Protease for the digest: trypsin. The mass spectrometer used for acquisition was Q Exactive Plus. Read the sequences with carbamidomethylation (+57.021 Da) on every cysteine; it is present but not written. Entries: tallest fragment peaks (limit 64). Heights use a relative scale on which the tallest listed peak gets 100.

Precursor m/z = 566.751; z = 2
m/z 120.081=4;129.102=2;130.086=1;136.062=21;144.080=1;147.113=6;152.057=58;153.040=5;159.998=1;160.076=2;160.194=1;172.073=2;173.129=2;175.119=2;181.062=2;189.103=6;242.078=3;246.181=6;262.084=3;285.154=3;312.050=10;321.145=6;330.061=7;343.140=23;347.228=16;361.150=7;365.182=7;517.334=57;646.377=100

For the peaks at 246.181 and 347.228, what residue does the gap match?
Gap of 101.047 observed, consistent with residue mass 101.048 for threonine (T).

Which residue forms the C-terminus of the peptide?
K = lysine.

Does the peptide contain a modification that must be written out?
Yes. To report: phosphorylation on S3.

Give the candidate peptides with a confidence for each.
DGS(ph)FEGLTVK
Confidence: 99%

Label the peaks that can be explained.
- 120.081: Imm-F
- 129.102: y1-H2O+
- 130.086: y1-NH3+
- 147.113: y1+
- 242.078: b3-H3PO4+
- 246.181: y2+
- 347.228: y3+
- 517.334: y5+
- 646.377: y6+

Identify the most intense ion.
m/z 646.377 is y6+: the last 6 residues (EGLTVK), charge 1+.

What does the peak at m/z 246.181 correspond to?
Peak m/z 246.181 -> y2+: the last 2 residues (VK), charge 1+.

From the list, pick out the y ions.
y1, y2, y3, y5 and y6.

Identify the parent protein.
Tetratricopeptide repeat protein 7A (Ttc7a, Q8BGB2), residues 646 to 655; the same sequence is also encoded elsewhere (other genes: 1).